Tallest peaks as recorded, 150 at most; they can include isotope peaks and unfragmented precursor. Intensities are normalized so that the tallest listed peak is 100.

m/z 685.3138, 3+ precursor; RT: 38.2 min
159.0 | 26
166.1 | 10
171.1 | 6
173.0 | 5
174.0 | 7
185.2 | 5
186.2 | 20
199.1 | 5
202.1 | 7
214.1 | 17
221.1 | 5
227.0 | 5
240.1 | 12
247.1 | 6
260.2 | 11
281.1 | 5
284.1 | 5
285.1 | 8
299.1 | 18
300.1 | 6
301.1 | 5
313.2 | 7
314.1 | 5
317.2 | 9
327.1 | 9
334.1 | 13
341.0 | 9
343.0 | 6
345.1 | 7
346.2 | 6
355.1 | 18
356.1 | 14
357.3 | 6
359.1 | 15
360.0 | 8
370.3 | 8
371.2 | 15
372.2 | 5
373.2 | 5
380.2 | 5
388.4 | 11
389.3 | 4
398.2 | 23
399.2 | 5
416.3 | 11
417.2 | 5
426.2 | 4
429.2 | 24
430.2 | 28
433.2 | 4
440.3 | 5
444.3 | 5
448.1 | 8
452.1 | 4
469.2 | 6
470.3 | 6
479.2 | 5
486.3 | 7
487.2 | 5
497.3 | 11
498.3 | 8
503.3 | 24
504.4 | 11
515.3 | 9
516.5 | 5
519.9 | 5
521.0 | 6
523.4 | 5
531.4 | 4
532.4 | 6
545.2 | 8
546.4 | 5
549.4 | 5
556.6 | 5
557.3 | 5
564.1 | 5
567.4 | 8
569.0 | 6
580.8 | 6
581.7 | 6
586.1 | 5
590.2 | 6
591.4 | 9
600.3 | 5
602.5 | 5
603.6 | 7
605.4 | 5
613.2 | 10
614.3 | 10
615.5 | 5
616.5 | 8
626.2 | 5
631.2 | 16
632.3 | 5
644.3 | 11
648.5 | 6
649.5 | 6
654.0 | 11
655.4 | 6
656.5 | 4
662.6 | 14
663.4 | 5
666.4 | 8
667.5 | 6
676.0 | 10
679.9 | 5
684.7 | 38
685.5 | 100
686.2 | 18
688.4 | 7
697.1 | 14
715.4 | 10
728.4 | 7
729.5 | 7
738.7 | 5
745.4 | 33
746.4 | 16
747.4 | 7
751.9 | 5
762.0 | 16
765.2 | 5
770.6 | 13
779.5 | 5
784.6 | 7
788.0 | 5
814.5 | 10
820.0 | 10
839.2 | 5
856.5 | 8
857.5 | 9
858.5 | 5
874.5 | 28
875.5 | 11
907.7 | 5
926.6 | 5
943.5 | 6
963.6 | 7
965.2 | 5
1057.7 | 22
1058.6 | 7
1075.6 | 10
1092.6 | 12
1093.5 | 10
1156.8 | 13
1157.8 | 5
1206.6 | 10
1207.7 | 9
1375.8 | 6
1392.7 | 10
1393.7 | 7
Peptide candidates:
1) ASGTVVM(ox)WNW(diox)ENQDQLK: 90%
PTMs: oxidation on M7 and dioxidation on W10
Monoisotopic mass: 2052.9211 Da
Mass error: -0.7 ppm
Cleavages seen: 12 of 16
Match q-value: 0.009
From protein: Extracellular solute-binding protein family 1 (Ccel_2112, B8I424)
Position in protein: 59-75
Taxon: Ruminiclostridium cellulolyticum
Observed mass: 2052.920 Da
Order taken from the database: A1-T4, L16-K17
Marked peaks:
y2+: 260.2
b4+: 317.2
y3-H2O+: 370.3
y3+: 388.4
b5+: 416.3
y4+: 503.3
y4+ 13C: 504.4
b6+: 515.3
y5+: 631.2
y5+ 13C: 632.3
b11++: 655.4
b7+: 662.6
b7+ 13C: 663.4
y10++: 697.1
y6+: 745.4
y6+ 13C: 746.4
y11++: 770.6
y12++: 820.0
y7-H2O+: 856.5
y7+: 874.5
y7+ 13C: 875.5
y8+: 1092.6
y8+ 13C: 1093.5
y9+: 1206.6
y9+ 13C: 1207.7
y10+: 1392.7
y10+ 13C: 1393.7

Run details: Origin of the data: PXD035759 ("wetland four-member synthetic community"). Cell pellets lysed in SDS/DTT buffer at 60 °C, TCA/acetone precipitation, filter-aided sample preparation with Trypsin/LysC digestion; 2D-LC-MS/MS, label-free, on an Orbitrap instrument. Recorded for this sample: organism: Ruminiclostridium cellulolyticum + Desulfovibrio vulgaris + Methanospirillum hungatei + Methanosaeta concilii; strain: H10 + Hildenborough + JF-1 + GP6; material: cells (quad-culture cell pellet); medium: modified VM medium with 10 g/L cellulose. Proteins were cut into peptides with trypsin. How were the spectra acquired? On LTQ Orbitrap Elite, using HCD. MS2 resolution: low (0.5 m/z tolerance).